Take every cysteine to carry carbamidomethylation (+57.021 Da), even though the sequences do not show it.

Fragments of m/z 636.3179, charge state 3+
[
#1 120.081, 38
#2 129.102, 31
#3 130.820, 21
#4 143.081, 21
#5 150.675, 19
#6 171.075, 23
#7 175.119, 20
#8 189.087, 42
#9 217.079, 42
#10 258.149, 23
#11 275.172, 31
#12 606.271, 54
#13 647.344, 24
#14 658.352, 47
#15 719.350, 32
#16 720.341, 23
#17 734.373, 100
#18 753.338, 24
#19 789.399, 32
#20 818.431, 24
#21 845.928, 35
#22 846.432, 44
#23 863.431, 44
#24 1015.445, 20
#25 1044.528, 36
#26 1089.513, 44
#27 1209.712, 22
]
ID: TDLTRFEPEVLSEDQK 99%
Mods: none
Elemental formula: C82H131N21O31
Theoretical neutral mass: 1905.9320 Da
Precursor mass error: -0.1 ppm
Intensity explained: 71%
Taxon: Caenorhabditis elegans
Precursor neutral mass: 1905.932 Da
Residues whose order the peaks leave open: T1-D2, T4-F6, P8-E9, S12-D14, Q15-K16
Peak identities:
- 120.081: Imm-F
- 129.102: y1-H2O
- 189.087: a2
- 217.079: b2
- 258.149: y2-NH3
- 275.172: y2
- 606.271: y5
- 719.350: y6
- 734.373: b6
- 789.399: y13²⁺
- 818.431: y7
- 845.928: y14²⁺
- 846.432: y14²⁺ isotope
- 863.431: b7
- 1044.528: y9
- 1089.513: b9

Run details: Origin (species): Caenorhabditis elegans. Experimental condition: material: embryos; treatment: heat stress (26 °C); extract: GFP-Trap immunoprecipitation. Protease for the digest: trypsin. Instrument: Orbitrap Exploris 480; fragmentation: HCD.